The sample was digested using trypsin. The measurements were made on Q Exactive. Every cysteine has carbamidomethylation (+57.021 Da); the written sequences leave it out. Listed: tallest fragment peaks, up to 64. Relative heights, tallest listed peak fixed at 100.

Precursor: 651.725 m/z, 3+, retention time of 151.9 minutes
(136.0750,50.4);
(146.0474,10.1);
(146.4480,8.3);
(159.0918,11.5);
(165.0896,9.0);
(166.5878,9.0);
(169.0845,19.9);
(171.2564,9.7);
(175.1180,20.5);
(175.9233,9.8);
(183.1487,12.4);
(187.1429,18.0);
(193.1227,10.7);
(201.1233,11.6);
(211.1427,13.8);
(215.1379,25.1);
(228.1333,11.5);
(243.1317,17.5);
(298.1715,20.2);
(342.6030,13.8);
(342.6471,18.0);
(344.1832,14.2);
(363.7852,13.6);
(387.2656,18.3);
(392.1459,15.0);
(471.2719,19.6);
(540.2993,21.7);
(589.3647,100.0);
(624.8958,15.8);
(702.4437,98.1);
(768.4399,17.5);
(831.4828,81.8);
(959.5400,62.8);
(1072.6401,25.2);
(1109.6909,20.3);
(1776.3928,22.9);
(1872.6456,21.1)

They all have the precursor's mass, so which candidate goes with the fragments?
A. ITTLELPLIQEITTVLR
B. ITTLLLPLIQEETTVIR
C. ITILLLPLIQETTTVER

Which one? A, ITTLELPLIQEITTVLR.

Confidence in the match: high
What each peak is: 175.1180 (y1), 183.1487 (internal-LP-28), 187.1429 (a2), 201.1233 (internal-TV), 211.1427 (internal-LP), 215.1379 (b2), 243.1317 (internal-LE), 298.1715 (b3-18), 387.2656 (y3), 471.2719 (y8-18^2), 540.2993 (b5-18), 589.3647 (y5), 702.4437 (y6), 768.4399 (b7), 831.4828 (y7), 959.5400 (y8), 1072.6401 (y9)